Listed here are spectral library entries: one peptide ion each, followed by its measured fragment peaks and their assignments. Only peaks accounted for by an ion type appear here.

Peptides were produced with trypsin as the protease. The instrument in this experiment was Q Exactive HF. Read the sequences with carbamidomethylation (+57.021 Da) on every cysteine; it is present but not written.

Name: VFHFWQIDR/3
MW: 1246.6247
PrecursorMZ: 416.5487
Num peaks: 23
101.071 137 imm(Q)
110.072 729 imm(H)
112.086 38 imm(R-NH3)
120.081 775 imm(F)
158.093 126 y1-NH3
159.091 386 imm(W)
175.119 968 y1
219.149 132 a2
257.139 407 internal-FH-CO
273.118 121 y2-NH3
285.134 999 internal-FH
290.145 336 y2
334.153 66 internal-FW
384.202 352 b3
403.229 594 y3
432.201 310 internal-FHF
492.736 93 y7-NH3 2+
501.247 104 y7 2+
514.262 379 y4-NH3
531.282 273 y4
717.368 242 y5
847.412 217 y6-NH3
864.432 385 y6
Estimated confidence: 0.99

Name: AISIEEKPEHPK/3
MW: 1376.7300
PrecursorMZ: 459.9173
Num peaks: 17
102.056 70 imm(E)
110.071 465 imm(H)
129.102 654 y1-H2O
130.086 173 y1-NH3
147.113 354 y1
157.134 999 a2
185.128 228 b2
226.154 59 y2-H2O
244.166 412 y2
330.167 43 internal-SIE
364.161 147 internal-PEH
381.226 47 y3
423.725 46 y7-H2O 2+
488.248 185 y8-H2O 2+
492.260 52 y4-H2O
607.320 326 y5
993.499 145 y8
Estimated confidence: 0.99

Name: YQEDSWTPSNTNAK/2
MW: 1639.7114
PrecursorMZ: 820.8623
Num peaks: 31
129.102 91 y1-H2O
130.087 60 y1-NH3
136.076 999 imm(Y)
147.113 100 y1
159.091 90 imm(W)
218.150 77 y2
230.113 168 internal-QE-CO
258.108 63 internal-QE
274.119 41 b2-H2O
275.102 158 b2-NH3
292.129 375 b2
299.135 51 internal-PSN
315.164 38 y3-NH3
332.109 33 internal-EDS
373.135 43 internal-QED
400.183 65 internal-TPSN
421.170 49 b3
433.239 89 y4
514.226 49 internal-PSNTN
547.283 76 y5
585.262 94 internal-PSNTNA
634.317 65 y6
713.360 70 y7-H2O
714.342 130 y7-NH3
731.367 807 y7
814.406 32 y8-H2O
832.413 270 y8
1018.496 77 y9
1105.523 93 y10
1220.553 63 y11
1349.599 90 y12
Estimated confidence: 0.99

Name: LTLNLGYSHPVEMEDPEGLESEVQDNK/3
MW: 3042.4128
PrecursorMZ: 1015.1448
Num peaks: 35
215.139 690 b2
227.102 397 internal-PE
228.134 509 internal-LN
244.128 148 y2-NH3
261.155 751 y2
284.123 467 internal-PEG
310.212 336 b3-H2O
326.168 150 internal-PVE
329.183 213 internal-TLN
376.185 444 y3
442.266 338 b4
445.183 298 internal-GYSH
486.230 208 y4-H2O
487.214 387 y4-NH3
504.240 544 y4
526.249 163 internal-PEGLE
555.344 186 b5
603.309 508 y5
672.816 292 y12 2+
673.315 309 y12 2+ M+1
732.351 320 y6
819.382 844 y7
841.393 146 b15-H2O 2+
948.422 665 y8
982.497 202 b9-NH3
999.527 243 b9
1061.514 212 y9
1118.533 883 y10
1247.587 248 y11
1324.672 153 b12
1326.606 175 y12-H2O
1327.601 192 y12-NH3
1344.625 999 y12
1459.643 156 y13
1699.797 323 b15
Estimated confidence: 0.99